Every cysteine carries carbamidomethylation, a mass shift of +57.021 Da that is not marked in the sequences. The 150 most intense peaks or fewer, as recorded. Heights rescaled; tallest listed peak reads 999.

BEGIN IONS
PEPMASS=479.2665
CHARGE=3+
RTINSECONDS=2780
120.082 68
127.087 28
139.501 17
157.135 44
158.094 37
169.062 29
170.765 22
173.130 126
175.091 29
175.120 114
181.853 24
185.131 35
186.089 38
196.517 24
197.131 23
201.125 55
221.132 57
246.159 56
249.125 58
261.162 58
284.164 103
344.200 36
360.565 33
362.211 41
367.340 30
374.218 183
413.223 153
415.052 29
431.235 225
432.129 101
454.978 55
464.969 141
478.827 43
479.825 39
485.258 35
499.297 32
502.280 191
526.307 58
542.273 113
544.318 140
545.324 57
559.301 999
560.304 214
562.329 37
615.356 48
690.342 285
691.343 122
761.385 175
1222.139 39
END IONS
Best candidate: ISITFLAMGQQAR, 99%
PTMs: none; Molecular formula: C63H106N18O18S; Theoretical neutral mass: 1434.7653 Da; Precursor error: +8.6 ppm; Share of listed intensity explained: 72%; Bonds covered: 9 of 12; Source protein: Glutamate-rich protein 6 (ERICH6, Q7L0X2); Measured neutral mass: 1434.778 Da; Order not fixed by the main ion series: I1-S2, I3-F5
Peak identities:
120.082	F immonium
157.135	int LA-28
158.094	y1-17
173.130	a2
175.120	y1
185.131	int LA
186.089	int GQ
201.125	b2
221.132	int TF-28
246.159	y2
249.125	int TF
261.162	int FL
344.200	int ITF-18
362.211	int ITF
374.218	y3
485.258	y4-17
502.280	y4
542.273	y5-17
544.318	b5-18
545.324	b5-18 isotope
559.301	y5
560.304	y5 isotope
562.329	b5
690.342	y6
691.343	y6 isotope
761.385	y7

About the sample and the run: The analysed material came from Homo sapiens. Protein digestion was performed with trypsin. Method used for fragmentation: HCD.